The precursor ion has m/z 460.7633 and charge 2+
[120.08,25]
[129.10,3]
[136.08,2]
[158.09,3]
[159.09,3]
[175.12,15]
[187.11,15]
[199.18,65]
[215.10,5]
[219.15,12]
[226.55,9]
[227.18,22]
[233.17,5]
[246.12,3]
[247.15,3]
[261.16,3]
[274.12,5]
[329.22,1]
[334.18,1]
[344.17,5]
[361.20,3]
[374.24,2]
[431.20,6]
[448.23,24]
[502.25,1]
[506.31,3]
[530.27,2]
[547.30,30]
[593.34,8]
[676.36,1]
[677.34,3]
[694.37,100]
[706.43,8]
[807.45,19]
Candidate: DVLSFIAR
Estimated confidence: 99%
Modified residues: none; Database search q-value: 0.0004; Protein's organism: Fervidobacterium pennivorans; Measured neutral mass: 919.512 Da
Annotated peaks:
mz,ion
120.08,imm. F
158.09,y1-NH3
175.12,y1
187.11,a2
215.10,b2
506.31,y4
593.34,y5
706.43,y6
Likely co-fragmented peptide: LLFVSWR [z=2] - b2 227.18, y2 361.20, b3 374.24, y3 448.23, y4 547.30, y5 694.37, y6 807.45

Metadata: The sample analysed here came from Fervidobacterium pennivorans DSM 9078. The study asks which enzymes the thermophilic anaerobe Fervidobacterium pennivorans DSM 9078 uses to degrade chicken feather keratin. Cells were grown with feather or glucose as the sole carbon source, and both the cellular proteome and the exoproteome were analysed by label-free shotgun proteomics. Recorded for this sample: strain: DSM 9078; genome: CP003260. Digestion protease: trypsin. The mass spectrometer used for acquisition was Orbitrap Exploris 480.